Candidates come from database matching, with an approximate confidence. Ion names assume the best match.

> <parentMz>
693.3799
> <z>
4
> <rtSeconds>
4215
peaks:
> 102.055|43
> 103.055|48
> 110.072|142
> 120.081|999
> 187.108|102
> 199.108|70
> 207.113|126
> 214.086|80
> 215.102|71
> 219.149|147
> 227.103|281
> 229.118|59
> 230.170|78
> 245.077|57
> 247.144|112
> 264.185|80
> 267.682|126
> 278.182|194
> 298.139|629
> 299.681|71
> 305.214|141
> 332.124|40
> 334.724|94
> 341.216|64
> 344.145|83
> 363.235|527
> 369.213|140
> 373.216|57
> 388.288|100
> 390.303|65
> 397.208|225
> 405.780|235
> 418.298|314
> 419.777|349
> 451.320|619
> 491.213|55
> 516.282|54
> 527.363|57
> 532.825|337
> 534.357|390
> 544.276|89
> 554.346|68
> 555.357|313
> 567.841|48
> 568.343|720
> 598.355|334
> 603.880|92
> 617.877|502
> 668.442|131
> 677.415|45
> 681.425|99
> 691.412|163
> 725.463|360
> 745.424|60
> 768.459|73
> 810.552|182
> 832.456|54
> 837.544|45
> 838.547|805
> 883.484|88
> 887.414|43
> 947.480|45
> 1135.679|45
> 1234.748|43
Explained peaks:
451.320: y_1
598.355: y_2
299.681: y_2^2
745.424: y_3
373.216: y_3^2
832.456: y_4
947.480: y_5
418.298: b_1
555.357: b_2
278.182: b_2^2
668.442: b_3
334.724: b_3^2
725.463: b_4
363.235: b_4^2
838.547: b_5
419.777: b_5^2
532.825: b_7^2
1135.679: b_8
568.343: b_8^2
1234.748: b_9
617.877: b_9^2
691.412: b_10^2
534.357: y_2-CH4SO
267.682: y_2-CH4SO^2
681.425: y_3-CH4SO
341.216: y_3-CH4SO^2
768.459: y_4-CH4SO
883.484: y_5-CH4SO
390.303: a_1
527.363: a_2
810.552: a_5
187.108: DV-CO internal
199.108: PE-CO internal
215.102: DV internal
219.149: VF-CO internal
227.103: PE internal
229.118: VE internal
245.077: ED internal
247.144: VF internal
298.139: PEA internal
344.145: VED internal
397.208: GIPE internal
491.213: FVED internal
544.276: PEAVF internal
102.055: immonium E
110.072: immonium H
120.081: immonium F
305.214: tag ion
ID: (+304.21)-LHLGIPEAVFVEDVDSFM(+15.99)K(+304.21) (confident, 99%)
PTMs: a TMTpro tag on the N-terminus, oxidation on M18 and a TMTpro tag on K19
Chemical formula: C115[13C]14H202N24[15N]4O36S
Calculated monoisotopic mass: 2769.4908 Da
Mass error: -0.1 ppm
Bond coverage: 14 of 18
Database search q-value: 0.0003
Protein's organism: Homo sapiens
Stretches of unproven order: P6-E7, V11-V14

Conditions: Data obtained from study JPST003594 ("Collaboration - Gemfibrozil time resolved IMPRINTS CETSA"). Source organism: Homo sapiens. Time-resolved IMPRINTS-CETSA (thermal shift proteomics) study of PC3 prostate cancer cells treated with 1 mM gemfibrozil, to find proteins whose thermal stability changes over time after treatment. DMSO control and four treatment times (30 min, 2 h, 6 h, 12 h) in three biological replicates were TMT16-multiplexed per heating temperature and fractionated before LC-MS. The sample: strain: PC3; fraction: 12. The sample was digested using trypsin. Which instrument and fragmentation? Q Exactive and HCD.